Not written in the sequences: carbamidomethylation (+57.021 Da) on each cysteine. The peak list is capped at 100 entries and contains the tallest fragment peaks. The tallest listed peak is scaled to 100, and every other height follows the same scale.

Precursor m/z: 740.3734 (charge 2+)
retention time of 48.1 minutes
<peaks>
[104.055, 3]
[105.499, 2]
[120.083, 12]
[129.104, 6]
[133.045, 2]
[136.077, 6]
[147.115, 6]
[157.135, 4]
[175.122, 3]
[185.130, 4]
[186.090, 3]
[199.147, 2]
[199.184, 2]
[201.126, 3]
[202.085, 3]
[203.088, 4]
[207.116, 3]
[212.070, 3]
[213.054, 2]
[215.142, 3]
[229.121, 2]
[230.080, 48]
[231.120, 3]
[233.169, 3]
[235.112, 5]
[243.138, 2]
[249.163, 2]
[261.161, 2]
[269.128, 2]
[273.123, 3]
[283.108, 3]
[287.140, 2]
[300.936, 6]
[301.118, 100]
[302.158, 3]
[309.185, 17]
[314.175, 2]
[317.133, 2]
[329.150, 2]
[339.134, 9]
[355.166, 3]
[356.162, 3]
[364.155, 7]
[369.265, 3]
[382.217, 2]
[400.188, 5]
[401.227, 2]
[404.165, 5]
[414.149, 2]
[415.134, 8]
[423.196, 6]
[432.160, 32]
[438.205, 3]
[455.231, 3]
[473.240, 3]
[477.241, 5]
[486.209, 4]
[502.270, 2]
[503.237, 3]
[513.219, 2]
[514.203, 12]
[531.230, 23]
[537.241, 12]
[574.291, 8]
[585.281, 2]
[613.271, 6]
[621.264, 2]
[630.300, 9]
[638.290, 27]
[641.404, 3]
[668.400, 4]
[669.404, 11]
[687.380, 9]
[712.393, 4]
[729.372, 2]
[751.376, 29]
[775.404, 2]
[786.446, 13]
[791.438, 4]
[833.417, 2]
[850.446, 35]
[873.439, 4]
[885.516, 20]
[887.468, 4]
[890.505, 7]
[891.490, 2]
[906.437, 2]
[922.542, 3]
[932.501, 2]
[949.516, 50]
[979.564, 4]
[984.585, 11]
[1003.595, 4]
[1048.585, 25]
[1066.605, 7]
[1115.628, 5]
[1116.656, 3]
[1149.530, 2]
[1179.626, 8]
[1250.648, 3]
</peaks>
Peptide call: DNAMVVVITNM(+15.99)EK
Probability: 0.99
Next best: -
Modified residues: oxidation on M11
Elemental formula: C61H106N16O22S2
Precursor mass error: +14.4 ppm
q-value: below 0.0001
From protein: PTS N-acetylglucosamine transporter subunit IIABC (CKN69_05690, A0A5E9H5C4)
Taxon: Carnobacterium divergens
Peak identities: 104.055 = immonium M | 129.104 = y1-18 | 147.115 = y1 | 186.090 = internal-NA | 199.147 = internal-VV | 202.085 = a2 | 203.088 = internal-AM | 212.070 = b2-18 | 213.054 = b2-17 | 215.142 = internal-IT | 230.080 = b2 | 231.120 = internal-MV | 273.123 = a3 | 283.108 = b3-18 | 301.118 = b3 | 302.158 = internal-AMV | 317.133 = internal-NAM | 401.227 = internal-AMVV | 404.165 = a4 | 414.149 = b4-18 | 415.134 = b4-17 | 423.196 = y3 | 432.160 = b4 | 473.240 = y4-64 | 503.237 = a5 | 513.219 = b5-18 | 514.203 = b5-17 | 531.230 = b5 | 537.241 = y4 | 574.291 = y5-64 | 613.271 = b6-17 | 621.264 = y5-17 | 630.300 = b6 | 638.290 = y5 | 687.380 = y6-64 | 729.372 = b7 | 751.376 = y6 | 786.446 = y7-64 | 833.417 = y7-17 | 850.446 = y7 | 885.516 = y8-64 | 949.516 = y8 | 984.585 = y9-64 | 1048.585 = y9 | 1115.628 = y10-64 | 1179.626 = y10
Likely also present: YAELIVSTGVNVSK (2+, m/z 740.42): 235.112 = b2 | 364.155 = b3 | 477.241 = b4 | 791.438 = y8 | 890.505 = y9 | 1003.595 = y10

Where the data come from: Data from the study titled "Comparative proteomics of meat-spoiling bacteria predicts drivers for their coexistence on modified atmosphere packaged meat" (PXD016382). Sample conditions: material: bacterial cells; medium: meat simulation medium; time: exponential growth phase. The protein sample was treated with trypsin for digestion. Fragmentation by HCD; spectra measured on Q Exactive HF-X.